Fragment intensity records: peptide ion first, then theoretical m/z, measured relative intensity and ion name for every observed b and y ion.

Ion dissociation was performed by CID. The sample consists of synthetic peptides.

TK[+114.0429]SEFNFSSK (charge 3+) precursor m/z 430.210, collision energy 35
147.113; 700 y1
172.600; 400 b2^2
216.116; 700 b3^2
234.145; 1999 y2
280.637; 1400 b4^2
291.648; 3000 y5^2
321.177; 5297 y3
344.193; 7699 b2
354.172; 5000 b5^2
365.182; 2800 y6^2
411.193; 9999 b6^2
468.245; 7900 y4
473.219; 3601 y8^2
484.727; 2500 b7^2
528.243; 800 b8^2
560.267; 2300 b4
571.759; 600 b9^2
582.288; 6899 y5
594.288; 400 y9^2
707.336; 1899 b5
729.357; 1100 y6
821.379; 1200 b6

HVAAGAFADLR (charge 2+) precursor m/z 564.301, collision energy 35
175.119; 200 y1
237.135; 3000 b2
288.203; 4199 y2
308.172; 400 b3
379.209; 600 b4
436.230; 200 b5
474.267; 200 y4
507.267; 400 b6
621.336; 500 y5
654.336; 300 b7
692.373; 300 y6
725.373; 200 b8
749.394; 1600 y7
820.431; 1700 y8
840.400; 4599 b9
891.468; 9999 y9
990.537; 1100 y10

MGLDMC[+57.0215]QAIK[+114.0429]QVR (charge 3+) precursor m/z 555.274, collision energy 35
175.119; 200 y1
189.069; 400 b2
274.187; 300 y2
302.153; 500 b3
322.696; 300 y4^2
379.238; 700 y5^2
402.246; 900 y3
414.756; 500 y6^2
417.180; 500 b4
478.785; 100 y7^2
548.221; 100 b5
624.321; 1100 y9^2
631.788; 100 b10^2
644.384; 1600 y4
681.834; 3300 y10^2
708.251; 200 b6
738.377; 1600 y11^2
757.468; 700 y5
766.887; 9999 y12^2
828.505; 300 y6
836.310; 300 b7
907.347; 500 b8
956.564; 100 y7
1020.431; 200 b9